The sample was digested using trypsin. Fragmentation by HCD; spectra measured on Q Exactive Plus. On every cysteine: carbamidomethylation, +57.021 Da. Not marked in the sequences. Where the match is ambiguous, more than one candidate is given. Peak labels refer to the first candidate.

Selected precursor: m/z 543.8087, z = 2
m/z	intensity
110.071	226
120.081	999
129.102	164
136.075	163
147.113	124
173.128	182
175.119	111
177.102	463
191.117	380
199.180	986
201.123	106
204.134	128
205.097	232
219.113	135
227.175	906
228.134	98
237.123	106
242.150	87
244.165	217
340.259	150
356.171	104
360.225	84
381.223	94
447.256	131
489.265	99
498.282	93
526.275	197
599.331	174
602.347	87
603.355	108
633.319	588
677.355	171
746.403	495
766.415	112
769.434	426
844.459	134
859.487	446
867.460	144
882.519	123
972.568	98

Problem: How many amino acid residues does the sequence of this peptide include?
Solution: Length: 10 residues.

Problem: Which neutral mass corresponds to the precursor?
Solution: 1085.603 Da, calculated as (m/z − 1.00728) × 2.

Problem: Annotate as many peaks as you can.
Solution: 110.071 is imm(H) | 120.081 is imm(F) | 129.102 is y1-H2O | 147.113 is y1 | 177.102 is a2 | 205.097 is b2 | 242.150 is internal GLA | 244.165 is y2 | 356.171 is internal AFH | 381.223 is y3 | 599.331 is y5 | 769.434 is y7 | 882.519 is y8

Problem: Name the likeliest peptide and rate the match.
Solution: GFLGLAFHPK (near certain, 99%)

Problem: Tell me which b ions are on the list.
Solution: b2.